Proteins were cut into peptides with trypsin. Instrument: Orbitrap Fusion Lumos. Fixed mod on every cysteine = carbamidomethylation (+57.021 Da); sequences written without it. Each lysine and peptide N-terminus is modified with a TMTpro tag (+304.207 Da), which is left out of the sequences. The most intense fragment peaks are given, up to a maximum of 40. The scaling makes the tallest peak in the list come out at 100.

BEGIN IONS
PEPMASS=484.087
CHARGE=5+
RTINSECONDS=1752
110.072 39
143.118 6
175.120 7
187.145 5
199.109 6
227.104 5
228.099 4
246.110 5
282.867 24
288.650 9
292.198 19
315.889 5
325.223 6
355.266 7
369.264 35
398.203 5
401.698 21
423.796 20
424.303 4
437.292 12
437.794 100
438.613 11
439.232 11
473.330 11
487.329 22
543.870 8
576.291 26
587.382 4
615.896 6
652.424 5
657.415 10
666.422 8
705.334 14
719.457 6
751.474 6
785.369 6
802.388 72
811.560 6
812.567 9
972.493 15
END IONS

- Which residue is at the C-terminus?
  It is arginine (R).

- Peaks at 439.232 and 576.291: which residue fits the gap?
  The distance between the peaks is 137.059, which fits the residue mass of histidine (H), 137.059.

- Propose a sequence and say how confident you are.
  1. KHVLSGTLGIPEHTYR	99%

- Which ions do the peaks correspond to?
    175.120 y1
  439.232 y3
  576.291 y4
  288.650 y4 2+
  705.334 y5
  802.388 y6
  401.698 y6 2+
  972.493 y8
  369.264 b1 2+
  437.794 b2 2+
  292.198 b2 3+
  487.329 b3 2+
  325.223 b3 3+
  543.870 b4 2+
  587.382 b5 2+
  615.896 b6 2+
  666.422 b7 2+
  751.474 b9 2+
  785.369 y6-NH3
  657.415 b7-H2O 2+
  199.109 internal PE-CO
  227.104 internal PE
  228.099 internal SGT-H2O
  246.110 internal SGT
  110.072 imm H

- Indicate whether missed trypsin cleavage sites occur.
  No cut occurred after K1, so the count is 1.

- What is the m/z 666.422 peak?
  m/z 666.422 is identified as b7 2+, representing the first 7 residues (KHVLSGT), charge 2+.

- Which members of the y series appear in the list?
  y1, y3, y4, y5, y6 and y8.

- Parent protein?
  Thy-1 membrane glycoprotein (Thy1, P01831), residues 61 to 76.